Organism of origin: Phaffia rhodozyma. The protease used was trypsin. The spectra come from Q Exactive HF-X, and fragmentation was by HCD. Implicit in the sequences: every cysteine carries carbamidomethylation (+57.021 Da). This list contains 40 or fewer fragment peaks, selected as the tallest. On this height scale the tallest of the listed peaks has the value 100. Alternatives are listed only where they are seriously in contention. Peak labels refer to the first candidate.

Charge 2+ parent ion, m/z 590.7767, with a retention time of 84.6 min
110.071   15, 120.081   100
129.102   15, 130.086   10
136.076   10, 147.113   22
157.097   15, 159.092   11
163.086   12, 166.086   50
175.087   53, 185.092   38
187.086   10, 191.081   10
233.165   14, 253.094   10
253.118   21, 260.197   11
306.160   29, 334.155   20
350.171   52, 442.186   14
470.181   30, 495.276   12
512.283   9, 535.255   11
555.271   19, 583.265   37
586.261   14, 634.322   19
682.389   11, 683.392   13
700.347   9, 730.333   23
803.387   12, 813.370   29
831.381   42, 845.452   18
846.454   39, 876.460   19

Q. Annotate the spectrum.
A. y1 166.086; y2 253.118; y3 350.171; b5 470.181; b6 583.265; b7 730.333; b8 831.381; b8-H2O 813.370; a5 442.186; a6 555.271; a8 803.387; int(PS-CO) 157.097; int(PS) 185.092; imm. H 110.071; imm. F 120.081

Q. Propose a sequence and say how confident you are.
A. GGSMHIFTPSF - 0.99

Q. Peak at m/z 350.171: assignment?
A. The annotation at m/z 350.171 is y3, which stands for the last 3 residues (PSF), charge 1+.

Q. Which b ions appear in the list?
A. b5, b6, b7 and b8.

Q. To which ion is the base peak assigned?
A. Assignment for m/z 120.081: imm. F, i.e. the immonium ion of phenylalanine.

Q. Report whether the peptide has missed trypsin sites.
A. None.